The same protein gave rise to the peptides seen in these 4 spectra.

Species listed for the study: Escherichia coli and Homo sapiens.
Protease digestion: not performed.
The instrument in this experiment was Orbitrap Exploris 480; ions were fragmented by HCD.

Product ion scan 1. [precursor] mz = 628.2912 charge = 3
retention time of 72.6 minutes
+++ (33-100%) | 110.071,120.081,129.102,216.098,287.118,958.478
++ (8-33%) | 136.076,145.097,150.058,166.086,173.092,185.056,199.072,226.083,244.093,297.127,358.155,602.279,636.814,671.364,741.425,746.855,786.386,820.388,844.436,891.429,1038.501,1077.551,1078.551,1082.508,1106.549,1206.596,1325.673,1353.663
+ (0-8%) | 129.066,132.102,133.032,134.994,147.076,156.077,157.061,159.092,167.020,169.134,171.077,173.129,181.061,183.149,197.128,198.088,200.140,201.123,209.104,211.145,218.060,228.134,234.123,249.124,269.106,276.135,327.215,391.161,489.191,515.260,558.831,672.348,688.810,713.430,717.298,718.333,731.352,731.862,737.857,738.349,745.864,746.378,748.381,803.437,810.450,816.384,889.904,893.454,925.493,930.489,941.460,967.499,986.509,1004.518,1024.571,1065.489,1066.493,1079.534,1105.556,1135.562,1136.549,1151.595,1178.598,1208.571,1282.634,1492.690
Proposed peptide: NEFGYSNRVVDLMAHM
Estimated probability: 0.99
Fragment assignments: 110.071 imm(H); 120.081 imm(F); 136.076 imm(Y); 150.058 y1; 209.104 internal-AH; 216.098 a2; 226.083 b2-18; 244.093 b2; 269.106 y2-18; 287.118 y2; 358.155 y3; 391.161 b3; 489.191 y4; 602.279 y5; 636.814 y11^2; 717.298 y6; 737.857 y13-18^2; 738.349 y13-17^2; 746.855 y13^2; 816.384 y7; 820.388 y14^2; 1492.690 y13
Further peaks fit a co-eluting peptide: TADARLLCNFM/2 at m/z 627.80, with 173.092 b2; 297.127 y2; 515.260 b5; 741.425 b7; 844.436 b8; 958.478 b9; 1082.508 y9

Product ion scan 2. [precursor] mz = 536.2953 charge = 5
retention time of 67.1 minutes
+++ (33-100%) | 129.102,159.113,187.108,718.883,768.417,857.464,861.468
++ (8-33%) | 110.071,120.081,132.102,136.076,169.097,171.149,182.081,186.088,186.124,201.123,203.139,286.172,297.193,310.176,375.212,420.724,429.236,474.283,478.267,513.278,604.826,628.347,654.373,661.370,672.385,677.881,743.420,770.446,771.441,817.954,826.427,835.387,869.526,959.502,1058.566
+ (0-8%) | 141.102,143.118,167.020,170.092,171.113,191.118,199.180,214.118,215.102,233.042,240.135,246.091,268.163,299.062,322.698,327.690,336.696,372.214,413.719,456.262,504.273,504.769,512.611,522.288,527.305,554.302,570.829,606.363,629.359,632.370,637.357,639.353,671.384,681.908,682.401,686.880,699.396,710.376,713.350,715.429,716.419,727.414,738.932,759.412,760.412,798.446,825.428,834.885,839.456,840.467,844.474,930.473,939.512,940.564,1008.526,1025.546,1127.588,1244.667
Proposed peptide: AFRVPTANVSVVDLTCRLEKPAKY
Estimated probability: 0.99
Fragment assignments: 120.081 imm(F); 136.076 imm(Y); 141.102 internal-PA-28; 159.113 internal-VS-28; 169.097 internal-PA; 182.081 y1; 186.088 internal-AN; 186.124 internal-NV-28; 187.108 internal-VS; 191.118 a2; 214.118 internal-NV; 215.102 internal-VD; 286.172 b5^2; 297.193 internal-KPA; 310.176 y2; 327.690 b6-18^2; 336.696 b6^2; 372.214 b7^2; 375.212 b3; 420.724 b8-17^2; 429.236 b8^2; 474.283 b4; 478.267 y4; 512.611 y13^3; 513.278 b10-18^2; 522.288 b10^2; 554.302 y9^2; 604.826 y10^2; 606.363 y5; 654.373 b6-18; 661.370 y11^2; 672.385 b6; 710.376 y12-17^2; 715.429 a7; 718.883 y12^2; 743.420 b7; 759.412 y13-18^2; 768.417 y13^2; 817.954 y14^2; 839.456 b8-18; 857.464 b8; 861.468 y15^2; 939.512 b9-17; 959.502 y17-17^2; 1025.546 b10-18

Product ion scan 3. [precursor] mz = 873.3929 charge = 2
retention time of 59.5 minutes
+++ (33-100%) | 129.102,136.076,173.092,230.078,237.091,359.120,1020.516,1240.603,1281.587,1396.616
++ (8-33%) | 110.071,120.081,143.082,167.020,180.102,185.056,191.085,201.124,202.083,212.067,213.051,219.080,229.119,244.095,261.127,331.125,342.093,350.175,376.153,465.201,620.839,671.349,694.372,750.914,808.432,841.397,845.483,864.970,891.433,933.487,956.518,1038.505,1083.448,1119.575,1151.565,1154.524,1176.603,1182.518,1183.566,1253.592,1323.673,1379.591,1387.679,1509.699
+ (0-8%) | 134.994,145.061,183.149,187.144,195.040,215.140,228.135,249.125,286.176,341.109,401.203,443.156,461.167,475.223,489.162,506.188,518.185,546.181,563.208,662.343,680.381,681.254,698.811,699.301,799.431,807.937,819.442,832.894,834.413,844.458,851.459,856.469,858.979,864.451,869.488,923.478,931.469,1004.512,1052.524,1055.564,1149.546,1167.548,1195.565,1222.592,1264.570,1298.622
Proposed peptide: DNEFGYSNRVVDLM[Oxidation]A
Estimated probability: 0.99
Fragment assignments: 120.081 imm(F); 136.076 imm(Y); 173.092 y2-64; 201.124 internal-DL-28; 202.083 a2; 212.067 b2-18; 213.051 b2-17; 219.080 y2-18; 229.119 internal-DL; 230.078 b2; 237.091 y2; 244.095 internal-NE; 261.127 internal-LM[Oxidation]; 286.176 y3-64; 331.125 a3; 341.109 b3-18; 342.093 b3-17; 350.175 y3; 359.120 b3; 376.153 internal-DLM[Oxidation]; 401.203 y4-64; 465.201 y4; 475.223 internal-VDLM[Oxidation]; 489.162 b4-17; 506.188 b4; 546.181 b5-17; 563.208 b5; 698.811 b12^2; 819.442 y7; 841.397 prec-64^2; 869.488 y8-64; 933.487 y8; 956.518 y9-64; 1020.516 y9; 1083.448 b9; 1119.575 y10-64; 1154.524 a10; 1176.603 y11-64; 1182.518 b10; 1222.592 y11-18; 1240.603 y11; 1253.592 a11; 1264.570 b11-17; 1281.587 b11; 1323.673 y12-64; 1379.591 b12-17; 1387.679 y12; 1396.616 b12; 1509.699 b13

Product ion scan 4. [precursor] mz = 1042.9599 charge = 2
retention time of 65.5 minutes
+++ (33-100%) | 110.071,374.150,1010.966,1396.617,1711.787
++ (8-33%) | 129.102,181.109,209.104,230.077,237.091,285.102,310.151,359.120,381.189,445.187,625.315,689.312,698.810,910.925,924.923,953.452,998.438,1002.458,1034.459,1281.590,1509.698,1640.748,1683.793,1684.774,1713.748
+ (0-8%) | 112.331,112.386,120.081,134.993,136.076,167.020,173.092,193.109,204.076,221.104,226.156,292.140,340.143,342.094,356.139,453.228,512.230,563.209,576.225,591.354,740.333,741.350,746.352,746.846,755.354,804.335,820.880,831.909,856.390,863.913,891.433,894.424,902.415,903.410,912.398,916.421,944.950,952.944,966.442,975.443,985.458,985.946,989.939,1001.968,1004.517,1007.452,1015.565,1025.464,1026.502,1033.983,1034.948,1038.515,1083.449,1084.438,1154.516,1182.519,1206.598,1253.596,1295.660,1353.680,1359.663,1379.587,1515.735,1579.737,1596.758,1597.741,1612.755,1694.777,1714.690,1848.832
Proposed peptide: DNEFGYSNRVVDLMAHM[Oxidation]A
Estimated probability: 0.99
Fragment assignments: 110.071 imm(H); 120.081 imm(F); 136.076 imm(Y); 173.092 y2-64; 181.109 internal-AH-28; 209.104 internal-AH; 230.077 b2; 237.091 y2; 285.102 internal-HM[Oxidation]; 310.151 y3-64; 340.143 internal-MAH; 342.094 b3-17; 356.139 y3-18; 359.120 b3; 374.150 y3; 381.189 y4-64; 445.187 y4; 453.228 internal-LMAH; 512.230 y5-64; 563.209 b5; 576.225 y5; 625.315 y6-64; 689.312 y6; 698.810 b12^2; 746.352 b13-18^2; 746.846 b13-17^2; 755.354 b13^2; 804.335 y7; 820.880 b14^2; 831.909 y15-64^2; 856.390 b15^2; 863.913 y15^2; 903.410 y8; 924.923 b16^2; 953.452 y17-64^2; 985.458 y17^2; 989.939 b17-17^2; 998.438 b17^2; 1010.966 prec-64^2; 1034.459 prec-17^2; 1083.449 b9; 1182.519 b10; 1253.596 a11; 1281.590 b11; 1295.660 y12-64; 1359.663 y12; 1379.587 b12-17; 1396.617 b12; 1509.698 b13; 1515.735 y14-64; 1579.737 y14; 1640.748 b14; 1711.787 b15; 1848.832 b16

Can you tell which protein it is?
Glyceraldehyde-3-phosphate dehydrogenase (GAPDH, P04406, Homo sapiens).

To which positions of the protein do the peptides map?
AFRVPTANVSVVDLTCRLEKPAKY (232-255), DNEFGYSNRVVDLMA (315-329), DNEFGYSNRVVDLMAHMA (315-332), NEFGYSNRVVDLMAHM (316-331).

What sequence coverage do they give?
42 of 335 residues, which is 13%.